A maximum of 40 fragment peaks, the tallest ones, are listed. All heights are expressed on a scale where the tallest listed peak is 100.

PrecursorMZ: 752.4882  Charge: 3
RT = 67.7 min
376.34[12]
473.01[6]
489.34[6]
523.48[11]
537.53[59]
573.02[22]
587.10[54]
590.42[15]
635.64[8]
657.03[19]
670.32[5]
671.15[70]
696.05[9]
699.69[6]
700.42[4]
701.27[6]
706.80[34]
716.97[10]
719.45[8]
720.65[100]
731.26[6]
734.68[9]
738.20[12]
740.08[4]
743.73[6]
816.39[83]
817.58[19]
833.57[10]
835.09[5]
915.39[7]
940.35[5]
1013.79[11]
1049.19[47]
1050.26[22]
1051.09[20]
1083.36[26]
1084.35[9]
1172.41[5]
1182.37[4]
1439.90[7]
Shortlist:
* (tmt)-K(tmt)K(tmt)EVPAVPETLK(tmt) (confidence 99%)
Error: -0.4 ppm
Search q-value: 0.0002
Protein match: Large ribosomal subunit protein uL30 (RPL7, P18124)
Location: 8-19
Species: Homo sapiens
Observed mass: 2254.443 Da
Order taken from the database: none
Peaks accounted for: {"376.34": "y_1+", "473.01": "b_2++", "489.34": "y_2+", "537.53": "b_3++", "587.10": "b_4++", "590.42": "y_3+", "635.64": "b_5++", "671.15": "b_6++", "701.27": "y_4-H2O+", "719.45": "y_4+", "720.65": "b_7++", "816.39": "y_5+", "817.58": "y_5+ isotope", "833.57": "b_9++", "835.09": "y_11++", "915.39": "y_6+", "940.35": "b_11++", "1439.90": "b_7+"}

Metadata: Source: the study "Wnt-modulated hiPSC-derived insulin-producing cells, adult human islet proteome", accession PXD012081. The origin of the sample is Homo sapiens. Sample conditions: run type: fraction series; material: hiPSC-derived pancreatic endocrine cells and adult pancreatic islets (mixed in TMT pool); extract: basic pH reversed-phase peptide fraction. The proteins had been digested by trypsin. The measurements used Orbitrap Fusion as the mass spectrometer and CID for fragmentation. Fragment tolerance: 0.5 m/z.